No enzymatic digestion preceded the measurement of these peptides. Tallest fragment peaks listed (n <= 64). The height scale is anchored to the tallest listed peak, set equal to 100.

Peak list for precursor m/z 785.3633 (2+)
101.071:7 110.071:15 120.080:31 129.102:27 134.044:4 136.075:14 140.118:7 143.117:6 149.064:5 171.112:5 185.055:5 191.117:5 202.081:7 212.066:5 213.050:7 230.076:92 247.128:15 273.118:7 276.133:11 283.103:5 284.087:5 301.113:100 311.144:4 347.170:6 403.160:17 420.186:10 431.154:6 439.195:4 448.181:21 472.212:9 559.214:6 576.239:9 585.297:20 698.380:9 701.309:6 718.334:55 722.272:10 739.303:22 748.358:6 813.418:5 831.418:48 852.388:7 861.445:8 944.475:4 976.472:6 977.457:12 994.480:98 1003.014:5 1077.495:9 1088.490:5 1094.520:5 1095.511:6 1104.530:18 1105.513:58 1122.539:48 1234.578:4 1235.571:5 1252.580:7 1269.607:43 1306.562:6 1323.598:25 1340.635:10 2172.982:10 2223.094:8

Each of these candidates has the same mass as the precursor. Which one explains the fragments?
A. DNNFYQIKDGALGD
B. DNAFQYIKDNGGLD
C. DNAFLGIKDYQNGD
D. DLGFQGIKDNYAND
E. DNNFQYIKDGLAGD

B, that is, DNAFQYIKDNGGLD. Matched b and y ions stand at 3 for A, 16 for B, 8 for C, 2 for D and 3 for E.

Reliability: secure, 99%
Ion assignments:
  101.071 imm(Q)
  120.080 imm(F)
  134.044 y1
  136.075 imm(Y)
  143.117 int GL-CO
  171.112 int GL
  202.081 a2
  212.066 b2-H2O
  213.050 b2-NH3
  230.076 b2
  247.128 y2
  273.118 a3
  276.133 int FQ
  283.103 b3-H2O
  284.087 b3-NH3
  301.113 b3
  347.170 int AFQ
  420.186 a4
  431.154 b4-NH3
  439.195 int FQY
  448.181 b4
  559.214 b5-NH3
  576.239 b5
  701.309 y7-NH3
  718.334 y7
  722.272 b6-NH3
  739.303 b6
  831.418 y8
  852.388 b7
  976.472 y9-H2O
  977.457 y9-NH3
  994.480 y9
  1077.495 b9-H2O
  1095.511 b9
  1104.530 y10-H2O
  1105.513 y10-NH3
  1122.539 y10
  1252.580 y11-NH3
  1269.607 y11
  1306.562 b12-NH3
  1323.598 b12
  1340.635 y12